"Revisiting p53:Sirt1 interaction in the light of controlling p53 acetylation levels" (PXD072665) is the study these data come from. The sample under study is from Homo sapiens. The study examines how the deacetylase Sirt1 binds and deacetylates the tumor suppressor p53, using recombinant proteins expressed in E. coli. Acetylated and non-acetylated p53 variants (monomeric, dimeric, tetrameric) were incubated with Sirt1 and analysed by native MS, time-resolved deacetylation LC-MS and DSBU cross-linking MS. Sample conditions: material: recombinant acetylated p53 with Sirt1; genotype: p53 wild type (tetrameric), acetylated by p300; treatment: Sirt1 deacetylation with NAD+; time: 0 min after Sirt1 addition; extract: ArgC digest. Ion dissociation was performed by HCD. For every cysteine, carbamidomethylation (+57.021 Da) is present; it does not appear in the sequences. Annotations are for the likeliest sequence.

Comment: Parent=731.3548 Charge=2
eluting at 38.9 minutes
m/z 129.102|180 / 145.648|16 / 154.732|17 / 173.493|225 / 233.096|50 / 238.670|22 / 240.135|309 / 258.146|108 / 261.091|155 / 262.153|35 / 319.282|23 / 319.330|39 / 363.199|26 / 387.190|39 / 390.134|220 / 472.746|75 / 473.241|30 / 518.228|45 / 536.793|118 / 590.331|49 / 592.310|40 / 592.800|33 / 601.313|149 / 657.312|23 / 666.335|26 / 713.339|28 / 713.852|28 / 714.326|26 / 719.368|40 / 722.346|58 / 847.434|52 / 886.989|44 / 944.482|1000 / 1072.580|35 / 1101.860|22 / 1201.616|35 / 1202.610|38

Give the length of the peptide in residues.
It contains 12 residues.

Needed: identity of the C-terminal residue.
R = arginine.

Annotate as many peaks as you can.
* 262.153 = y2+ +SR
* 363.199 = y3+ +T
* 590.331 = y5+ +VQ
* 719.368 = y6+ +E
* 847.434 = y7+ +Q
* 944.482 = y8+ +P
* 472.746 = y8++
* 1072.580 = y9+ +K
* 536.793 = y9++
* 1201.616 = y10+ +E
* 601.313 = y10++
* 261.091 = b2+ +ME
* 390.134 = b3+ +E
* 518.228 = b4+ +K
* 473.241 = y4-H2O+
* 592.310 = y10-H2O++
* 592.800 = y10-NH3++
* 657.312 = y11-NH3++
* 233.096 = a2+
* 722.346 = parent-H2O++
* 240.135 = internal EK-H2O
* 258.146 = internal EK
* 387.190 = internal EEK
* 1202.610 = y10+ isotope

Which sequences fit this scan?
MEEKPQEVQTSR [0.99]

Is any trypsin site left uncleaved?
The peptide contains none.

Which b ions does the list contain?
b2, b3 and b4.